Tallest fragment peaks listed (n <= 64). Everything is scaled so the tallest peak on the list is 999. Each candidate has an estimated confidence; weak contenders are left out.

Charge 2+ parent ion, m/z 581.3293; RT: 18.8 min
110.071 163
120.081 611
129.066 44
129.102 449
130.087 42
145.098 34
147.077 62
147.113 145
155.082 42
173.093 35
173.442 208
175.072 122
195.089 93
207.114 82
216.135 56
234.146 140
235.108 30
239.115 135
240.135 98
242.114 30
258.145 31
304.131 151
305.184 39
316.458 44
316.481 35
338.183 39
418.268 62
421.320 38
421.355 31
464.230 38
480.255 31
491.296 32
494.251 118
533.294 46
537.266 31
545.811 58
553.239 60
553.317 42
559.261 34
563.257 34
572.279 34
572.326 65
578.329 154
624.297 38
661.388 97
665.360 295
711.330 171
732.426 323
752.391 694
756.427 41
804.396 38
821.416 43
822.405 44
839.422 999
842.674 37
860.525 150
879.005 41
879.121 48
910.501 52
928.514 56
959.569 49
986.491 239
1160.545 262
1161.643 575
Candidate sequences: {"ATEKAKDLASK": "99%"}
Mods: none | Formula: C49H88N14O18 | Monoisotopic mass: 1160.6401 Da | Error: +3.4 ppm | Explained intensity: 24% | Bonds covered: 10 of 10 | Protein: PRELI domain-containing protein 1, mitochondrial (PRELID1, Q9Y255) | Protein positions: 196-206 | Protein's organism: Homo sapiens | Observed mass: 1160.644 Da
Matched peaks: 129.102 y1-H2O+, 130.087 y1-NH3+, 145.098 a2+, 147.113 y1+, 155.082 b2-H2O+, 173.093 b2+, 216.135 y2-H2O+, 234.146 y2+, 258.145 y5-H2O++, 305.184 y3+, 418.268 y4+, 533.294 y5+, 545.811 y10++, 572.326 precursor-H2O++, 661.388 y6+, 732.426 y7+, 860.525 y8+, 910.501 b9-H2O+, 928.514 b9+

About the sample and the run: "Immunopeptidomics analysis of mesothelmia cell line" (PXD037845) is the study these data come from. Species sampled: Homo sapiens. Sample preparation did not include digestion with a protease. The instrument used was Orbitrap Fusion.